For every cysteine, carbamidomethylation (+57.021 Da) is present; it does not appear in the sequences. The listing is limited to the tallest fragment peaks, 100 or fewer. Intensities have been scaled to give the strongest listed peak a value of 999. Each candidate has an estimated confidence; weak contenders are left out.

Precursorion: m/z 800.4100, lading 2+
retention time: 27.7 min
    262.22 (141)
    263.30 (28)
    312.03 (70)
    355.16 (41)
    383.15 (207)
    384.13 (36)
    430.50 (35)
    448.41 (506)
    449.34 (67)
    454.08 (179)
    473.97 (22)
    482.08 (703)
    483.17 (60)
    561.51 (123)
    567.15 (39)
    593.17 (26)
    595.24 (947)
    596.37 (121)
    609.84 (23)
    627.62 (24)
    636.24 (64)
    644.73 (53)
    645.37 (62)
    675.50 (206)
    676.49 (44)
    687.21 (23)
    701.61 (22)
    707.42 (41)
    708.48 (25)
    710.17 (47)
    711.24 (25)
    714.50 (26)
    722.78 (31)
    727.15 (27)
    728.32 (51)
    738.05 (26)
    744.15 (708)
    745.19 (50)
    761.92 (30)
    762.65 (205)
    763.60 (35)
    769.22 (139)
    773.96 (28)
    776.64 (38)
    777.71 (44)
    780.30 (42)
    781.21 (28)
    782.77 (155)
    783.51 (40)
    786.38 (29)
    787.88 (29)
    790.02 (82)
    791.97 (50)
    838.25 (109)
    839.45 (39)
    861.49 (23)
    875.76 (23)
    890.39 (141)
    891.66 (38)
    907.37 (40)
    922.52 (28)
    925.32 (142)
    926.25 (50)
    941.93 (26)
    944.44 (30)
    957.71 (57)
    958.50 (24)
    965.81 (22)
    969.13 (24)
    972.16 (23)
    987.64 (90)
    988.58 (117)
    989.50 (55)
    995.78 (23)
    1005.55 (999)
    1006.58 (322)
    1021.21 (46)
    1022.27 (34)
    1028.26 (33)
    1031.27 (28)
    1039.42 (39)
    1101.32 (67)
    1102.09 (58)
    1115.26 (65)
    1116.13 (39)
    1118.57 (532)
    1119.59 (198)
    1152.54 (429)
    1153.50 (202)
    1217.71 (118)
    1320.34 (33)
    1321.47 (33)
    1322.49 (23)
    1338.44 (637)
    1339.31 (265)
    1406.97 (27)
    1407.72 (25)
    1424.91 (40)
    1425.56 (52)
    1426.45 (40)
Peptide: (-17.03)-QSLAVIDQSNLWSR
Confidence: 99%
Formula: C70H110N20O23; Calculated mass: 1598.8053 Da; Mass error: +0.1 ppm; Backbone bonds with an ion: 10 of 13; Protein match: Woronin body major protein (LEL_07355, A0A168FM40); Position in protein: 515-528; Neutral mass: 1598.805 Da
Interpreted peaks: 262.22 is y2, 448.41 is y3, 561.51 is y4, 675.50 is y5, 762.65 is y6, 890.39 is y7, 1005.55 is y8, 1118.57 is y9, 1217.71 is y10, 312.03 is b3, 383.15 is b4, 482.08 is b5, 595.24 is b6, 838.25 is b8, 925.32 is b9, 1039.42 is b10, 1152.54 is b11, 1338.44 is b12, 988.58 is y8-17, 907.37 is b9-18, 1407.72 is b13-18, 355.16 is a4, 454.08 is a5, 384.13 is b4 iso1, 449.34 is y3 iso1, 483.17 is b5 iso1, 596.37 is b6 iso1, 676.49 is y5 iso1, 763.60 is y6 iso1, 926.25 is b9 iso1, 989.50 is y8-17 iso1, 1006.58 is y8 iso1, 1119.59 is y9 iso1, 1153.50 is b11 iso1, 1339.31 is b12 iso1

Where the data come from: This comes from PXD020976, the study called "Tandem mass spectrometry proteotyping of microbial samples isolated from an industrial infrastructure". The proteins underwent trypsin digestion. Which instrument? LTQ Orbitrap. Expect fragment mass errors of up to 0.5 m/z.